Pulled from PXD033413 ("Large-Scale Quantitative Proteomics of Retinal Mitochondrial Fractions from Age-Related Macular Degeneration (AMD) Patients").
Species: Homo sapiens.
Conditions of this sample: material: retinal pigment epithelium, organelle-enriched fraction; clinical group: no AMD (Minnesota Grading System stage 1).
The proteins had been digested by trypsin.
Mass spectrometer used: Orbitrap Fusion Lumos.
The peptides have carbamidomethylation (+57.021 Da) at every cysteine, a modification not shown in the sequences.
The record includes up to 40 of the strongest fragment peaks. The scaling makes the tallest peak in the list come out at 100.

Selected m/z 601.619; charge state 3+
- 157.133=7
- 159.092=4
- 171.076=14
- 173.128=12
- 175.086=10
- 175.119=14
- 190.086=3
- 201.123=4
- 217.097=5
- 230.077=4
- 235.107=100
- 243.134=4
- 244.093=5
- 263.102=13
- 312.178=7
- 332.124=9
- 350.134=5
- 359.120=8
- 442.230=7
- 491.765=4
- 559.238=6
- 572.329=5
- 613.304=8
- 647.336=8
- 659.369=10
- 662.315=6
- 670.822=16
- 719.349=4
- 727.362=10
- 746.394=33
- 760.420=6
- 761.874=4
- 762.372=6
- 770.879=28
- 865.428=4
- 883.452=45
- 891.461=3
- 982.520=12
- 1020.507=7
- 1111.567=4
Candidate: DFSLDNEVHSSFIHR
Est. probability: 99%
PTMs: none | Share of listed intensity explained: 78% | Bonds covered: 11 of 14 | Protein match: Bone morphogenetic protein 7 (BMP7, P18075) | Residues: 30-44 | Taxon: Homo sapiens | Peptide ends: one end was not made by the enzyme
Explained peaks:
- 157.133=7 <unknown>
- 159.092=4 <unknown>
- 171.076=14 <unknown>
- 173.128=12 <SL-CO internal>
- 175.086=10 <unknown>
- 175.119=14 <y(1)>
- 190.086=3 <unknown>
- 201.123=4 <SL internal>
- 217.097=5 <unknown>
- 230.077=4 <DN internal>
- 235.107=100 <a(2)>
- 243.134=4 <unknown>
- 244.093=5 <NE internal>
- 263.102=13 <b(2)>
- 312.178=7 <y(2)>
- 332.124=9 <b(3)-H2O>
- 350.134=5 <b(3)>
- 359.120=8 <DNE internal>
- 442.230=7 <y(7)^2>
- 491.765=4 <y(8)^2>
- 559.238=6 <unknown>
- 572.329=5 <y(4)>
- 613.304=8 <y(10)^2>
- 647.336=8 <unknown>
- 659.369=10 <unknown>
- 662.315=6 <unknown>
- 670.822=16 <y(11)^2>
- 719.349=4 <unknown>
- 727.362=10 <y(12)^2>
- 746.394=33 <y(6)>
- 760.420=6 <unknown>
- 761.874=4 <y(13)-H2O^2>
- 762.372=6 <y(13)-NH3^2>
- 770.879=28 <y(13)^2>
- 865.428=4 <unknown>
- 883.452=45 <y(7)>
- 891.461=3 <unknown>
- 982.520=12 <y(8)>
- 1020.507=7 <unknown>
- 1111.567=4 <y(9)>